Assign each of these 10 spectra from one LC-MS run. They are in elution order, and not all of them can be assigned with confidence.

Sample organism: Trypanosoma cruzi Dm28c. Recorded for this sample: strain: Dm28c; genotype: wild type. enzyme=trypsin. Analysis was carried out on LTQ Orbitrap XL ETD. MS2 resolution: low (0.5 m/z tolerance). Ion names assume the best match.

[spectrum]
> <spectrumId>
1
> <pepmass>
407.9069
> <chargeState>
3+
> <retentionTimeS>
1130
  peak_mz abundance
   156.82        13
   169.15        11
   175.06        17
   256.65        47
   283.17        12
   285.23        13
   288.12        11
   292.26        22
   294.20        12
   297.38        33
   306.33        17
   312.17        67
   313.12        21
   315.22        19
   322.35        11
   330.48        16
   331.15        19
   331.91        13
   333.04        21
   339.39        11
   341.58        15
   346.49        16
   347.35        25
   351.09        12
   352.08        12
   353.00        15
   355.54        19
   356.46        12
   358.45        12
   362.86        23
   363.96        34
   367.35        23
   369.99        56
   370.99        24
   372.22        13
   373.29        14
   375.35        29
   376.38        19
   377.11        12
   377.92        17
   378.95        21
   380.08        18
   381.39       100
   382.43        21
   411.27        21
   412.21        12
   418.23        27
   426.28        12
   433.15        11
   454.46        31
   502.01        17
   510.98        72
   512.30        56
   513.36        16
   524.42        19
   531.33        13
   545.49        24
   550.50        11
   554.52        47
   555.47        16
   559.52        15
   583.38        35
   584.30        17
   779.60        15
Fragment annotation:
510.98	y9 2+
312.17	y2
512.30	y4
369.99	y10 3+
256.65	y4 2+
554.52	y10 2+
583.38	y5
454.46	y8 2+
292.26	y5 2+
411.27	y3
315.22	b3
524.42	b10 2+
175.06	y1
584.30	y5 13C
513.36	y4 13C
779.60	y7
426.28	b4-NH3
294.20	y2-H2O
Suggested sequence: NSLKPVATVHR (99%)

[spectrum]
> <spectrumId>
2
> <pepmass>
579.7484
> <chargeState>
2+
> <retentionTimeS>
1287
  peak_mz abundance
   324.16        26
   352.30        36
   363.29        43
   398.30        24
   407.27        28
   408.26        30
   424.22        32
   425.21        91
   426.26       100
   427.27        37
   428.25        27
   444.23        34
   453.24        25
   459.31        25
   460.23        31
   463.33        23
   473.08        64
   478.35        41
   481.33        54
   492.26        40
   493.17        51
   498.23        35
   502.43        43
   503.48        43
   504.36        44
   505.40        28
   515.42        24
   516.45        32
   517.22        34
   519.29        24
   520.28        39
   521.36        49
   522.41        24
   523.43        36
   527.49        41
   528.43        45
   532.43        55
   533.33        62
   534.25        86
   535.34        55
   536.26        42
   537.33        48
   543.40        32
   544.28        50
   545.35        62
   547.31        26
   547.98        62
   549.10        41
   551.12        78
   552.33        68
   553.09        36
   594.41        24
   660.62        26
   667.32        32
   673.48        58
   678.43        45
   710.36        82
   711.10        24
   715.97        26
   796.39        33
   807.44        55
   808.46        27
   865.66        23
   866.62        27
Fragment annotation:
807.44	y7
481.33	b4
678.43	y6
363.29	y3
478.35	y4
352.30	b3
796.39	b7
808.46	y7 13C
324.16	a3
547.31	y5-H2O
453.24	a4
594.41	b5
463.33	b4-H2O
Suggested sequence: [Acetyl]-GDHELSDSEK (98%)

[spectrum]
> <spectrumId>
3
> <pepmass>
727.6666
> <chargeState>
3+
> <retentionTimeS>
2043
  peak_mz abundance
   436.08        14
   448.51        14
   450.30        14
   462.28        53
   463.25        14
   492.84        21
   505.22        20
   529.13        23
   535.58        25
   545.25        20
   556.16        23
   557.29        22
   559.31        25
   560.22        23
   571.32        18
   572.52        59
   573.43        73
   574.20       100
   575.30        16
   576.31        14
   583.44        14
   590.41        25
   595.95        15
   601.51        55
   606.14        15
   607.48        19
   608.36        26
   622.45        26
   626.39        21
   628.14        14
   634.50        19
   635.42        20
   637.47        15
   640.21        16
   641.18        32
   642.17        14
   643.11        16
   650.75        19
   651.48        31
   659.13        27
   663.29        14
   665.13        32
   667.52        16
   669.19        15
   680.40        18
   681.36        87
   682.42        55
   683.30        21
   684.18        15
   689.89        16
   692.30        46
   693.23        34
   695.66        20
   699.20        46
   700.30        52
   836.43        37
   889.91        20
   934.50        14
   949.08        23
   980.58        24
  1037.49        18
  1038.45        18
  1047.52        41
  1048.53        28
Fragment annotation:
601.51	y11 2+
462.28	y4
1047.52	y9
836.43	y7
1048.53	y9 13C
659.13	y12 2+
980.58	b9
1037.49	b10
463.25	y4 13C
Suggested sequence: SPTDVHEVDGPPNDC[Carbamidomethyl]VSTVR (90%)

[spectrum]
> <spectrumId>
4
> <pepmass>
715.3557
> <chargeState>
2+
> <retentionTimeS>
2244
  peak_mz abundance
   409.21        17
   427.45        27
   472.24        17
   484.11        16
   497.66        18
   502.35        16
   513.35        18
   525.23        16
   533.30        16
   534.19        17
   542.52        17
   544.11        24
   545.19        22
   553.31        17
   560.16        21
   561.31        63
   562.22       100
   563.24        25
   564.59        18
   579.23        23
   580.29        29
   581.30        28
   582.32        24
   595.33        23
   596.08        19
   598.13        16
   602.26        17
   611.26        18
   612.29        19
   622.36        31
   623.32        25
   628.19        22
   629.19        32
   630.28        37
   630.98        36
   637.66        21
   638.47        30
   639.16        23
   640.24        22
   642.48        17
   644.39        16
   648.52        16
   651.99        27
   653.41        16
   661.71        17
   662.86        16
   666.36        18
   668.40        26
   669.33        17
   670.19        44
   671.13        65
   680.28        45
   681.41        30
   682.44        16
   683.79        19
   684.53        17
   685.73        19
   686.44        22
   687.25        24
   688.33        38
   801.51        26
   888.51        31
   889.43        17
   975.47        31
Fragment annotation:
630.28	y12 2+
629.19	b8
888.51	y7
975.47	y8
801.51	y6
889.43	y7 13C
Suggested sequence: GIVGGASSSNYYVR (90%)

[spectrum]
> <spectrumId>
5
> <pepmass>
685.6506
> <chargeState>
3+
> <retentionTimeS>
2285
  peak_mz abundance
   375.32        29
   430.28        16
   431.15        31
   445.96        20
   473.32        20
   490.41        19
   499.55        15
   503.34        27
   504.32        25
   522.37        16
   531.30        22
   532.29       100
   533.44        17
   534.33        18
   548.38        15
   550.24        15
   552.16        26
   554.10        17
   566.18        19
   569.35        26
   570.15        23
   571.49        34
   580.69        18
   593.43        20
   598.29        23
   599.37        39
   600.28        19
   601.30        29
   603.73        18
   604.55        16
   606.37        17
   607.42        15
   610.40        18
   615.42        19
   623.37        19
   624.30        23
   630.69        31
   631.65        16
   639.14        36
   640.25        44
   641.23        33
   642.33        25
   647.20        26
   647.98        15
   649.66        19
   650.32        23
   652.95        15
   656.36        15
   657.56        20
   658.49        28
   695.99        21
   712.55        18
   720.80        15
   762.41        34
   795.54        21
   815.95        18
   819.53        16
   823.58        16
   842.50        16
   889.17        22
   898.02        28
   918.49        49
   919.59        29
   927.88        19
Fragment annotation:
918.49	b9
762.41	b7
630.69	b12 2+
375.32	y3
919.59	b9 13C
503.34	y4
569.35	y9 2+
795.54	y6
615.42	b6
819.53	b8
720.80	y12 2+
Suggested sequence: LAGC[Carbamidomethyl]NVM[Oxidation]GVNNNEYQISR (90%)

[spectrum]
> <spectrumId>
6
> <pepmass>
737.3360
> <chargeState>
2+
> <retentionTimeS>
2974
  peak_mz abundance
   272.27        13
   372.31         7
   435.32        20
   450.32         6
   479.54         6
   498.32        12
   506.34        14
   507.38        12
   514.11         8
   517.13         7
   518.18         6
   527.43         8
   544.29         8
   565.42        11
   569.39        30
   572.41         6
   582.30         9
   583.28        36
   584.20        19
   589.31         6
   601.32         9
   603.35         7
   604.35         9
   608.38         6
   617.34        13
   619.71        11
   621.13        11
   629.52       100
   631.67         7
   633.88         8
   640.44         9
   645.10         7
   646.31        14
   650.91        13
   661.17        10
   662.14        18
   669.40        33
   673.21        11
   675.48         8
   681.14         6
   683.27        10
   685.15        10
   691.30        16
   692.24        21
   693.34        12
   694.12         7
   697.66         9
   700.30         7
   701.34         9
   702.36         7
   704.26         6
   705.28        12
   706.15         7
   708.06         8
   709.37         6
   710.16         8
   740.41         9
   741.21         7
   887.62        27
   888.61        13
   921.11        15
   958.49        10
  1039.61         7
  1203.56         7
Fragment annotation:
629.52	y11 2+
669.40	y5
569.39	b6-H2O
887.62	y7
435.32	y3
506.34	y4
888.61	y7 13C
272.27	y2
498.32	b5-H2O
958.49	y8
740.41	y6
1039.61	b10
Suggested sequence: ESPSDAFAYAYPR (99%)

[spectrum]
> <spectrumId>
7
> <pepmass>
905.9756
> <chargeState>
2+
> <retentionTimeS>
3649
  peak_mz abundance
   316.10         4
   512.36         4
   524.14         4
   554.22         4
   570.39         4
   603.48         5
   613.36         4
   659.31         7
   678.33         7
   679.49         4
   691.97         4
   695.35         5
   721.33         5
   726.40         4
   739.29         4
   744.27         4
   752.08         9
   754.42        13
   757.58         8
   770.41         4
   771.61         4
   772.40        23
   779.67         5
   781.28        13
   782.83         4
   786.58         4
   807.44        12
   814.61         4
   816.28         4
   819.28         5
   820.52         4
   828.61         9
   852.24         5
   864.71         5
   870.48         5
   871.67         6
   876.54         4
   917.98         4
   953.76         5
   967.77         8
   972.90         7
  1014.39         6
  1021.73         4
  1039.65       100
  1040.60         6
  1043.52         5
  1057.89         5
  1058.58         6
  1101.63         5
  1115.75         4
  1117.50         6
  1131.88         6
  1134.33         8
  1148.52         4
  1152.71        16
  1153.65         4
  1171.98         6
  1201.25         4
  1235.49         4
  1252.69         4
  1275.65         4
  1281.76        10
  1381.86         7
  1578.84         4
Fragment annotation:
1039.65	y10
772.40	b7
1152.71	y11
754.42	b7-H2O
1281.76	y12
757.58	y7
659.31	b6
871.67	y8
1040.60	y10 13C
1252.69	b12
512.36	b5-H2O
1153.65	y11 13C
Suggested sequence: DSEVVELPANPTLADLK (90%)

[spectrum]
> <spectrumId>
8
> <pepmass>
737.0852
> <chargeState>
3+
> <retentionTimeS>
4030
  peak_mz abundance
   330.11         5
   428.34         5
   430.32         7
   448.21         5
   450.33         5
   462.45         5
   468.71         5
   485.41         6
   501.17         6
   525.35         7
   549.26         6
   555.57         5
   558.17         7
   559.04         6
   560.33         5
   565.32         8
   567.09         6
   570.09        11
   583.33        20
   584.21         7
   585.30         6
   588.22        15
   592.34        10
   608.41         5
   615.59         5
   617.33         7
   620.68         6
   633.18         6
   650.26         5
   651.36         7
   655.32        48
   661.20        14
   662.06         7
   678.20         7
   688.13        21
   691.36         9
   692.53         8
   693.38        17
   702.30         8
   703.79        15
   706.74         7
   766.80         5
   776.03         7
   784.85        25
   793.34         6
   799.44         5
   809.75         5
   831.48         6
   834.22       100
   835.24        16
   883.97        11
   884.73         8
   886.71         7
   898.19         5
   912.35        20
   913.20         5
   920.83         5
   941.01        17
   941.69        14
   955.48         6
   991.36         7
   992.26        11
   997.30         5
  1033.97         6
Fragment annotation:
834.22	y16 2+
655.32	y20-H2O 3+
784.85	y15 2+
688.13	b15-H2O 2+
912.35	y18 2+
941.01	y19 2+
588.22	y5
661.20	y20 3+
883.97	y17 2+
702.30	y6
330.11	b3
799.44	y7-H2O
Suggested sequence: LDTGGVVDPLAAGILDNVITKK (90%)

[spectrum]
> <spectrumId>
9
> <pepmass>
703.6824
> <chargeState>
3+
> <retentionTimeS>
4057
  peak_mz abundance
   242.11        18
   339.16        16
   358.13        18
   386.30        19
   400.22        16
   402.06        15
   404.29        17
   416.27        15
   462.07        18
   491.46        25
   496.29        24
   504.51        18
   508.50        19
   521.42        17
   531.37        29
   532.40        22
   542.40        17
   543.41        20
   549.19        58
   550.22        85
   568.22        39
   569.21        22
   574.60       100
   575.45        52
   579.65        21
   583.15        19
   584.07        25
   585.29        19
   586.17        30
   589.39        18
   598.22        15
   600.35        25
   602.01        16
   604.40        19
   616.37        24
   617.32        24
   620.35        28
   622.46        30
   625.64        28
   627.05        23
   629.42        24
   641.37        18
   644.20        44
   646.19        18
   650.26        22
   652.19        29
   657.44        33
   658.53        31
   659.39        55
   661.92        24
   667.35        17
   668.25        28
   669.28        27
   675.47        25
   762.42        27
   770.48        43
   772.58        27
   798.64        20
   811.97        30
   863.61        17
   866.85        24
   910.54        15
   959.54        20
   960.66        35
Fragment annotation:
568.22	b10 2+
657.44	y6 or b6
811.97	b15 2+
772.58	y7
762.42	b14 2+
386.30	y3
Suggested sequence: FVLPVTAYDEAMDAVTPNR (60%)

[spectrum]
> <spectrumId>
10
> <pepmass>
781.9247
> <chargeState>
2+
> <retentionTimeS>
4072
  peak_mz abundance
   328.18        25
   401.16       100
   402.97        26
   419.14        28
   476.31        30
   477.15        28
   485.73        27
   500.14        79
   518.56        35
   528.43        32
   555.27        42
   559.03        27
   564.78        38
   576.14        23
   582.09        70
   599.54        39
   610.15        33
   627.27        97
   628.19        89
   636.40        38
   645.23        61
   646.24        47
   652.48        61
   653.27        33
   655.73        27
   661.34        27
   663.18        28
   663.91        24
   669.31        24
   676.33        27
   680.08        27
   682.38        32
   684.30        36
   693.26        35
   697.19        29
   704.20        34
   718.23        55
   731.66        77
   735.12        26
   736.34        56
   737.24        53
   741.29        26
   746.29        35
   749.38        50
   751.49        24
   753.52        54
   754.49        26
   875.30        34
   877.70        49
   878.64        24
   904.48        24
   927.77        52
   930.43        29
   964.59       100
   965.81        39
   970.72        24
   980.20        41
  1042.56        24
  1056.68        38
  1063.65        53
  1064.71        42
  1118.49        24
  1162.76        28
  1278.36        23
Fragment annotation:
401.16	b4
964.59	y9
500.14	b5
582.09	y11 2+
1063.65	y10
749.38	y7
877.70	y8
1064.71	y10 13C
599.54	b6
1056.68	b10
636.40	y6
1162.76	y11
878.64	y8 13C
Suggested sequence: [Acetyl]-ASAEVVSKLEAAFAK (99%)